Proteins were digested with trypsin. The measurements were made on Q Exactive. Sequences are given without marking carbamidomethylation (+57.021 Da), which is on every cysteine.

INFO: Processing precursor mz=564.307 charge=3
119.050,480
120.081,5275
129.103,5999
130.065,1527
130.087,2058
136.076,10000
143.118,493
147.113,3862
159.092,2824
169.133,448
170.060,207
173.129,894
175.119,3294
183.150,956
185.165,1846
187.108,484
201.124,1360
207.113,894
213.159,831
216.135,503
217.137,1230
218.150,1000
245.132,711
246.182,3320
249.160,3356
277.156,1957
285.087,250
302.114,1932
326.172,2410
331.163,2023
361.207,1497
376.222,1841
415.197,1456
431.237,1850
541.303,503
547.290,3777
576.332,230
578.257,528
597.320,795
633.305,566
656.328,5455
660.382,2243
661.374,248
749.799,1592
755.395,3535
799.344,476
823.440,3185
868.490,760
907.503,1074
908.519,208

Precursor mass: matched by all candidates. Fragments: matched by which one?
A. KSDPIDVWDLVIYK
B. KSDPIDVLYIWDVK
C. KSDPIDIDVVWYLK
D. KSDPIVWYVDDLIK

The peptide is KSDPIDVLYIWDVK (B). Matching b and y ions: 6 for A, 12 for B, 5 for C and 4 for D.

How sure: 99%
Peak identities: imm Y (136.08), y1-H2O (129.10), b6 (656.33), y1 (147.11), y4 (547.29), b7 (755.40), internal LY-CO (249.16), y2 (246.18), y6 (823.44), imm W (159.09), internal DPI (326.17), y5 (660.38), y1-NH3 (130.09), b3 (331.16), internal LY (277.16), internal WD (302.11), internal VL-CO (185.17), internal VLY (376.22), y3 (361.21), internal IWD (415.20), internal VL (213.16), b8 (868.49), b5 (541.30), b2 (216.14)